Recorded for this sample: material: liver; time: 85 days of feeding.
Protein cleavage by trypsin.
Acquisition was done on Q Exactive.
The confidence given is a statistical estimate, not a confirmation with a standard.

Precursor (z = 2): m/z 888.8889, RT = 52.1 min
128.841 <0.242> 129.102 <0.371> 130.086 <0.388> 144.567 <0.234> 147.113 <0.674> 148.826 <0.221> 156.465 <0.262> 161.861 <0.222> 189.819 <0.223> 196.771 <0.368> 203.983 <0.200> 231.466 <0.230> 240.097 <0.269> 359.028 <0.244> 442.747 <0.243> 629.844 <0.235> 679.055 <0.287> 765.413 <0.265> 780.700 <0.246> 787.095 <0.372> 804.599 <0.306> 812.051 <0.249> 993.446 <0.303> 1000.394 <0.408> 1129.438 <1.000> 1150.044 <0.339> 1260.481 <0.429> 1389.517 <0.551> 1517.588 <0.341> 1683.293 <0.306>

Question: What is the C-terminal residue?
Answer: Lysine [K].

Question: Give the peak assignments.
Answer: {"y1-H2O": 129.102, "y1-NH3": 130.086, "y1": 147.113, "y8": 993.446, "b9": 1000.394, "b10": 1129.438, "b11": 1260.481, "b12": 1389.517, "b13": 1517.588}

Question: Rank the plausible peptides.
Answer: {"[-17.0265]-QSDNREASEEMEQLK": "near certain"}

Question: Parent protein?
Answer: Ribosome binding protein 1a (A0A8C4DB07), residues 962 to 976; the same sequence is also encoded elsewhere (other genes: 1).

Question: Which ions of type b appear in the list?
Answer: b9, b10, b11, b12 and b13.